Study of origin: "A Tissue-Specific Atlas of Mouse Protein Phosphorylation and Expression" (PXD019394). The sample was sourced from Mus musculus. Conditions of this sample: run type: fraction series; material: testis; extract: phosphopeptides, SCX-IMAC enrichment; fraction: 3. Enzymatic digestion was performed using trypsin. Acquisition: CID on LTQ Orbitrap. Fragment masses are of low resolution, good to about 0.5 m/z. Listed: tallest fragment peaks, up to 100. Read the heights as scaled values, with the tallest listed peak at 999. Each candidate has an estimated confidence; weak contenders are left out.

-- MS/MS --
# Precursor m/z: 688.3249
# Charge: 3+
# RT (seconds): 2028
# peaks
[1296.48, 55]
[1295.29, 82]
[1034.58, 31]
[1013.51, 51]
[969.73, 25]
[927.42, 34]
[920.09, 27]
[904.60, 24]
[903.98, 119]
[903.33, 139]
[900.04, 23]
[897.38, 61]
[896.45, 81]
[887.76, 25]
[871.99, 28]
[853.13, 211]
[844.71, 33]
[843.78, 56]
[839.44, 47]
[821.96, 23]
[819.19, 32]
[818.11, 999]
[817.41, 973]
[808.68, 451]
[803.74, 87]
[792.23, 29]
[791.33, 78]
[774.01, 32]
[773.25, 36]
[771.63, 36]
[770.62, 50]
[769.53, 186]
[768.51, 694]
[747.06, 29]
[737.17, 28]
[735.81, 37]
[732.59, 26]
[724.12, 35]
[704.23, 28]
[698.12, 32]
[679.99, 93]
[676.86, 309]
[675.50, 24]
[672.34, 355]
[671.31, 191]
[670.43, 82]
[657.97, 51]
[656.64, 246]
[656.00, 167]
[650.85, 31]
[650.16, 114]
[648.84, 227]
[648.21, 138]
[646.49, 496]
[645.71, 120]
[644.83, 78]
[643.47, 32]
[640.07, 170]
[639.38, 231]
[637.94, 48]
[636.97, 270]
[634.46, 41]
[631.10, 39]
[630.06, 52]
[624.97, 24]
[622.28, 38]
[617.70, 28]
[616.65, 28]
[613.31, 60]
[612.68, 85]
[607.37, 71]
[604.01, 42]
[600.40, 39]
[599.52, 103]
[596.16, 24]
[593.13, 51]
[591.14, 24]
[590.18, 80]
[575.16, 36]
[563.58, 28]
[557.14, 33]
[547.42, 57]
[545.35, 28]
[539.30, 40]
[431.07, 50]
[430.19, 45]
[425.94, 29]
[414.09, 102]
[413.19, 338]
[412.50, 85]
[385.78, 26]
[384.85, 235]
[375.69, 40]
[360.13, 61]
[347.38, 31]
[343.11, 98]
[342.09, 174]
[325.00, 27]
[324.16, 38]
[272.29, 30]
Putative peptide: GPSPSS(+79.97)PTPPPAAAPAEQAPR
Confidence in the match: 75%
Not ruled out: GPS(+79.97)PSSPTPPPAAAPAEQAPR, probability 20%
The peaks do not settle the modification site.
Protein: Glucocorticoid-induced transcript 1 protein (Glcci1, Q8K3I9)
Position in protein: 94-114
Protein's organism: Mus musculus
Measured neutral mass: 2061.953 Da
What each peak is (top candidate):
- 272.29: y2
- 384.85: y7^2
- 575.16: b6-H2O
- 593.13: b6
- 599.52: b14-H3PO4^2
- 612.68: b13^2
- 636.97: y13^2
- 639.38: b14-H2O^2
- 648.21: b14^2 or b15-H3PO4^2
- 656.00: prec-H3PO4^3
- 671.31: y6
- 672.34: b7-H2O
- 768.51: y7
- 769.53: y7 M+1
- 773.25: b8-H2O
- 791.33: b8
- 792.23: b8 M+1
- 839.44: y8